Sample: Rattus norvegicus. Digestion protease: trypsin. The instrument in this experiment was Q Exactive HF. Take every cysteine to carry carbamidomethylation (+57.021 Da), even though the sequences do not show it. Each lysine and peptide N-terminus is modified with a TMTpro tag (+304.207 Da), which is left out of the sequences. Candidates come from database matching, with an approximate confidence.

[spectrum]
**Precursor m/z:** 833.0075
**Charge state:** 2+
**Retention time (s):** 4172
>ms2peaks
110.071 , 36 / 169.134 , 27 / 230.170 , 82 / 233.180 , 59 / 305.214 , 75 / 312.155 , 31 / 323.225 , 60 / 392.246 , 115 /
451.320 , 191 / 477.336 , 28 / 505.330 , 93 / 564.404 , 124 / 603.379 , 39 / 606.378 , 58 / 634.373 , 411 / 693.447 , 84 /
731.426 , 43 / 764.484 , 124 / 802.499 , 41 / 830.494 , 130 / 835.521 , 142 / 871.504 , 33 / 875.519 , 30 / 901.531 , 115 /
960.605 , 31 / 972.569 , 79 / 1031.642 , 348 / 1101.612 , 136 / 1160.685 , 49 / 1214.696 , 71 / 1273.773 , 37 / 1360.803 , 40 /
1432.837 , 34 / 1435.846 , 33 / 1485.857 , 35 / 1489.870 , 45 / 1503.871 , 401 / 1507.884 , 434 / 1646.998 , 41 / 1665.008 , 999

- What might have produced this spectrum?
  DVSVPVAEIK
Reliability: 0.99

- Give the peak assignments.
  305.214 = intact tag, 392.246 = a1, 451.320 = y1, 564.404 = y2, 693.447 = y3, 764.484 = y4, 901.531 = b6, 960.605 = y6, 972.569 = b7, 1101.612 = b8, 1214.696 = b9, 1665.008 = p